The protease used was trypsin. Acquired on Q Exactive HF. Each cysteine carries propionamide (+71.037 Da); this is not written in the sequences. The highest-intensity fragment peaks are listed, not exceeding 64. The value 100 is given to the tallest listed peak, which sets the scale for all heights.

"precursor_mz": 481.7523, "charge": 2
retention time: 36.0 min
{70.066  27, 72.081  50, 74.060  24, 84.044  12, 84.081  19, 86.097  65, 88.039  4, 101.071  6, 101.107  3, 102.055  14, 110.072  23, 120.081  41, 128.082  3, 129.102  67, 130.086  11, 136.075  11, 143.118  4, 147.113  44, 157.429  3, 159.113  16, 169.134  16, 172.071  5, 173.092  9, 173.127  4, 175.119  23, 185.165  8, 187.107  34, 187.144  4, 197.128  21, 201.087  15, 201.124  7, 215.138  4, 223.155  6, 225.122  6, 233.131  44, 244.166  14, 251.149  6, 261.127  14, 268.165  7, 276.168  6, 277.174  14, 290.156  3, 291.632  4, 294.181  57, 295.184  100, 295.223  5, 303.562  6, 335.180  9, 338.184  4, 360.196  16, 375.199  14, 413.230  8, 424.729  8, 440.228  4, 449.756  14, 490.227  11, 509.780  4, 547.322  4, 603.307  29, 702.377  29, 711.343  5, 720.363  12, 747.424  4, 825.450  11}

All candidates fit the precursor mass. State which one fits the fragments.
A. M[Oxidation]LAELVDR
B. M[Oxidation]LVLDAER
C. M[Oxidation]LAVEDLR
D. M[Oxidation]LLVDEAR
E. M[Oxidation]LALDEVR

B fits best. The matched b and y ions number 3 for A, 7 for B, 3 for C, 5 for D and 3 for E.

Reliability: 0.98
Peak assignments: {"72.081": "V immonium", "84.044": "E-H2O immonium", "86.097": "L/I immonium", "88.039": "D immonium", "102.055": "E immonium", "175.119": "y(1)", "197.128": "b(2)-CH4SO", "233.131": "a(2)", "261.127": "b(2)", "360.196": "b(3)", "375.199": "y(3)", "449.756": "parent-CH4SO++", "490.227": "y(4)", "603.307": "y(5)", "702.377": "y(6)"}